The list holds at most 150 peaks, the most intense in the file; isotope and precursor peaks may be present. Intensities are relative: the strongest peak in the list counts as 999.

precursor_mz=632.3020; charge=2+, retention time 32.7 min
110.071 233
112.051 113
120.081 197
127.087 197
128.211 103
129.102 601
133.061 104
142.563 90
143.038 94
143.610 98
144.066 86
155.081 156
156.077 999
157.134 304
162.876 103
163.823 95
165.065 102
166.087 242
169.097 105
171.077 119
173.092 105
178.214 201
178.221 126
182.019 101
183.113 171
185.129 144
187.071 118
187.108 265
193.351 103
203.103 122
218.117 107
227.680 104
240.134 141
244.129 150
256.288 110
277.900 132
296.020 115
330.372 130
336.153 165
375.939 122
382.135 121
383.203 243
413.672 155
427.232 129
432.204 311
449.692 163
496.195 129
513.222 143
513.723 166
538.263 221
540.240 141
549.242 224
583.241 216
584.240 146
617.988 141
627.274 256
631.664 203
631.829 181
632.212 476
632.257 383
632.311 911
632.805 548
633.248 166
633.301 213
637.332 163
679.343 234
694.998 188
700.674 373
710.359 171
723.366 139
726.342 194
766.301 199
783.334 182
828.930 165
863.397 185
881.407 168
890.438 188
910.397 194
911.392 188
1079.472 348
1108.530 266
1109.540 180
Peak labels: {"156.08": "y1", "1079.47": "y10", "432.20": "y8^2", "157.13": "a2", "1108.53": "b11", "627.27": "y6", "383.20": "y4", "110.07": "imm H", "538.26": "b5", "726.34": "y7", "863.40": "y8", "1109.54": "b11+i", "881.41": "b8", "637.33": "b6", "185.13": "b2", "540.24": "y10^2"}
Candidate: AISEHVEDAGVH
Probability correct: 0.99
Modified residues: none; Chemical formula: C53H82N16O20; Error: +0.3 ppm; Share of listed intensity explained: 26%; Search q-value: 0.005; Source protein: Carbamoyl-phosphate synthase [ammonia], mitochondrial (CPS1, P31327); Precursor neutral mass: 1262.589 Da; Order not shown by the fragments: A1-I2, S3-E4, E7-D8, A9-V11

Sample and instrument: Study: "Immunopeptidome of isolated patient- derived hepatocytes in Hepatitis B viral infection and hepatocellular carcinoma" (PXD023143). Derived from Homo sapiens. The sample: extract: HLA-I bound peptides (immunoprecipitation). The peptides were analyzed without enzymatic digestion. Acquired on Orbitrap Fusion Lumos with HCD.